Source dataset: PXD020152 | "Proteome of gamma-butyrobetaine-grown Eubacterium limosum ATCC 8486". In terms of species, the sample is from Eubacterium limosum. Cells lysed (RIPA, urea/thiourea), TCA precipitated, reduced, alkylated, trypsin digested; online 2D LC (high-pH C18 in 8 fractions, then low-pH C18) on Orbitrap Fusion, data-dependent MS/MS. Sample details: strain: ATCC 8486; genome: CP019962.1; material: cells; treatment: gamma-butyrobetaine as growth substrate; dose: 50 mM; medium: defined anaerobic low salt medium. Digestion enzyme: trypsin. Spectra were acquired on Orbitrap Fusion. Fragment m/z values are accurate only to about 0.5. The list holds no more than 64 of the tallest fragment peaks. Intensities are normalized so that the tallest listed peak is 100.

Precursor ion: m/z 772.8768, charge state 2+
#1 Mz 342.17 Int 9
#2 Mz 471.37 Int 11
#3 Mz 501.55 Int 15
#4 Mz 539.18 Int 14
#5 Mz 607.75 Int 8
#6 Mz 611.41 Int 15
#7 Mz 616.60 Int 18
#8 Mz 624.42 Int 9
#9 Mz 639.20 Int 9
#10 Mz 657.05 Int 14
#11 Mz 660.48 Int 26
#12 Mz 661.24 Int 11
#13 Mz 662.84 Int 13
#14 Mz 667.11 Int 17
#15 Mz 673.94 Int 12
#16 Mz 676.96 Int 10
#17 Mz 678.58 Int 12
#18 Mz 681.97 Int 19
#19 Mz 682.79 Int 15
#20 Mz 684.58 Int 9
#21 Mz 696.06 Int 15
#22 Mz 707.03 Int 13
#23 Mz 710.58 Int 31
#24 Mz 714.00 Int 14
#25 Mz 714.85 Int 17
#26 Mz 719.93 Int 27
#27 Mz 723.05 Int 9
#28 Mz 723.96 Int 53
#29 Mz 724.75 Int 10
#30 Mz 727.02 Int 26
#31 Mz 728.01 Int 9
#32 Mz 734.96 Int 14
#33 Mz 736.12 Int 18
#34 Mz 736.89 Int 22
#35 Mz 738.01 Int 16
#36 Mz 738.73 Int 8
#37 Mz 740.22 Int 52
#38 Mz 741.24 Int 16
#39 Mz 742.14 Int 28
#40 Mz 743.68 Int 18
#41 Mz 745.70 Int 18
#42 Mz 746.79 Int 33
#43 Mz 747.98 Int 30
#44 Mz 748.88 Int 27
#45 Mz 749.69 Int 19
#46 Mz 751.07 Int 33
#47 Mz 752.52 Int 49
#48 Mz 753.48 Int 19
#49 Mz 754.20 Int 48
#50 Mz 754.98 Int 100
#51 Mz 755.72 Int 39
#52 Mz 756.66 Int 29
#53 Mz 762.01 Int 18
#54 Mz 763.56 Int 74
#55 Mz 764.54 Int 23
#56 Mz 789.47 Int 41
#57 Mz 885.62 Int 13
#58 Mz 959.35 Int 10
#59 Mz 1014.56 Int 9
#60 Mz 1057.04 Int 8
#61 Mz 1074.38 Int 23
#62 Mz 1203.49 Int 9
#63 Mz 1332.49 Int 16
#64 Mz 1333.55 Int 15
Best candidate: VLEEN[Deamidated]GLEQEVER - 0.98
Modified residues: deamidation on N5
Monoisotopic mass: 1543.7366 Da
Precursor mass error: +1.6 ppm
Cleavages seen: 5 of 12
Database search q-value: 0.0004
Residues whose order the peaks leave open: V1-L2, N5-L7, Q9-R13
Interpreted peaks: 660.48 is y_5; 789.47 is y_6 +E; 1203.49 is y_10; 667.11 is y_11²⁺ +E; 342.17 is b_3 +VLE; 471.37 is b_4 +E; 885.62 is b_8; 763.56 is precursor-H2O²⁺